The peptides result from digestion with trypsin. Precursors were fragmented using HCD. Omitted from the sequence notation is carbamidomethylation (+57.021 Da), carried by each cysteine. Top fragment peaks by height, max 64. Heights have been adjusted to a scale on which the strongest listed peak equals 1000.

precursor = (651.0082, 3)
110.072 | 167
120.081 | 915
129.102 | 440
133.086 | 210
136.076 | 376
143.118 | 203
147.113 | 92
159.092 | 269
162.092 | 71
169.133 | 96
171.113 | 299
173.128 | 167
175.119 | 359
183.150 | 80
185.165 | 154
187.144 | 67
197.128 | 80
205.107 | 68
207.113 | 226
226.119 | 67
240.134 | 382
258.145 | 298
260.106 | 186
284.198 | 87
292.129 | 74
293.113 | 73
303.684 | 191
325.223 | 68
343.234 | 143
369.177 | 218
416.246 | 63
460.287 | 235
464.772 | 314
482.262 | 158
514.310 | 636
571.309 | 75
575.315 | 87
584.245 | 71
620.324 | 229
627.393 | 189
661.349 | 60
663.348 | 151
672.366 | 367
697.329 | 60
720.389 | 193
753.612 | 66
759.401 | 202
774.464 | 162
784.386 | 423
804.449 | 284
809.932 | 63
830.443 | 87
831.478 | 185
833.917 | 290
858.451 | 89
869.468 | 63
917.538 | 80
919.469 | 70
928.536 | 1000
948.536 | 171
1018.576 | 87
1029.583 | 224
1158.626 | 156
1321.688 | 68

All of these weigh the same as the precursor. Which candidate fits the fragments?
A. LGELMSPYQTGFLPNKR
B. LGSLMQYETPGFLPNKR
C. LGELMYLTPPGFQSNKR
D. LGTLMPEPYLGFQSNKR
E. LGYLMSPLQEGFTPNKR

LGSLMQYETPGFLPNKR, listed as B. Number of matched b and y ions: 8 for A, 15 for B, 3 for C, 3 for D and 4 for E.

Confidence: 0.99
Fragment assignments: 120.08 (immonium F) | 136.08 (immonium Y) | 143.12 (a2) | 171.11 (b2) | 175.12 (y1) | 240.13 (b3-H2O) | 258.15 (b3) | 260.11 (int. MQ) | 292.13 (int. QY) | 293.11 (int. YE) | 416.25 (y7^2+) | 464.77 (y8^2+) | 514.31 (y4) | 571.31 (y10-NH3^2+) | 627.39 (y5) | 661.35 (y11^2+) | 774.46 (y6) | 831.48 (y7) | 919.47 (y16^2+) | 928.54 (y8) | 1029.58 (y9) | 1158.63 (y10) | 1321.69 (y11)
Another precursor seems to contribute: KVTSVVFHPSQDLVFSASPDATIR (4+), giving 460.29 (y4) | 575.32 (y5) | 672.37 (y6) | 759.40 (y7)